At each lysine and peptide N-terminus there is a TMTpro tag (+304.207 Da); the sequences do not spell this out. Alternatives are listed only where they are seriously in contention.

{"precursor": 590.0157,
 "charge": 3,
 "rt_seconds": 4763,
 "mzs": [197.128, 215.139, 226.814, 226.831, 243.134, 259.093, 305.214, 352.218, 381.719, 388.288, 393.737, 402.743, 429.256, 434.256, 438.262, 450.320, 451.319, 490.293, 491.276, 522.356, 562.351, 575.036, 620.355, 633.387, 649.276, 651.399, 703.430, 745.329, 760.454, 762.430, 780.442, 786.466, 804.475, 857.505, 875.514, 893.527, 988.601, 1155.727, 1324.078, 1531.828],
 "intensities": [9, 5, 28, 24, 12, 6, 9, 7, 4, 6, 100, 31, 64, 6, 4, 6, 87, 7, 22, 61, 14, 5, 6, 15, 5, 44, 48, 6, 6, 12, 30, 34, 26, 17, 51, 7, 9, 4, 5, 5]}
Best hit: EGVITALEEAK - 99%
Monoisotopic mass: 1767.0275 Da
Mass error: -1.3 ppm
Cleavages seen: 9 of 10
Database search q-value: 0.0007
Protein's organism: Bdellovibrio bacteriovorus
Order taken from the database: V3-I4
Peak labels:
internal IT-H2O: 197.13
internal IT: 215.14
internal LE: 243.13
internal EE: 259.09
cleaved tag: 305.21
y4-H2O 2+: 381.72
b1: 434.26
y5-H2O 2+: 438.26
y1: 451.32
b2: 491.28
y2: 522.36
a3: 562.35
y3-H2O: 633.39
y3: 651.40
b4: 703.43
y4-H2O: 762.43
y4: 780.44
b5-H2O: 786.47
b5: 804.48
b6-H2O: 857.51
b6: 875.51
y5: 893.53
b7: 988.60

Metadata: The sample was taken from Bdellovibrio bacteriovorus HD100. The sample: strain: HD100 and K-12 MG1655; material: cell pellet; genotype: wild type; medium: Ca/HEPES buffer. The protein sample was treated with trypsin for digestion. What were the spectra measured on? Orbitrap Fusion Lumos.